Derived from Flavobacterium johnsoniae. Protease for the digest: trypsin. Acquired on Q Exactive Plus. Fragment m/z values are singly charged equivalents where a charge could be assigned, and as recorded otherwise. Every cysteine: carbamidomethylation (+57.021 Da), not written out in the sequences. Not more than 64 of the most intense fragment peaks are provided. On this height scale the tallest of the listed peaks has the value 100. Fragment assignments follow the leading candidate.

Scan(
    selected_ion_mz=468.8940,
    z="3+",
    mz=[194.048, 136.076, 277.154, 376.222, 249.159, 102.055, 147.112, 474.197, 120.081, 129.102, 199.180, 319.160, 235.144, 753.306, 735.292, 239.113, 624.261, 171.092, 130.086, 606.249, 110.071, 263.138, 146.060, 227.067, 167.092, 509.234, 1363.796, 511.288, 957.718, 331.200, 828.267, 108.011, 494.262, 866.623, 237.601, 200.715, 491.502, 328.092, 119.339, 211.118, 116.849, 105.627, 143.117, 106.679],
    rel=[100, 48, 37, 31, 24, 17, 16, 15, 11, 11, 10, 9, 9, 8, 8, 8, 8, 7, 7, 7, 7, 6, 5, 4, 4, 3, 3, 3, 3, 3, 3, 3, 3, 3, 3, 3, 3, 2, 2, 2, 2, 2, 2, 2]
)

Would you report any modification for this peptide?
Yes, as follows: oxidation to kynurenine on W8.

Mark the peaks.
- 102.055: imm. E
- 129.102: y1-H2O+
- 130.086: y1-NH3+
- 136.076: imm. Y
- 147.112: y1+
- 235.144: internal VY-CO
- 249.159: a2+
- 263.138: internal VY
- 277.154: b2+
- 319.160: y3+
- 376.222: b3+
- 509.234: y4+
- 606.249: y5-H2O+
- 624.261: y5+
- 735.292: y6-H2O+
- 753.306: y6+

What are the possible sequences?
YIVYLEDW(+3.99)GDK, good

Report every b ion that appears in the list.
b2 and b3.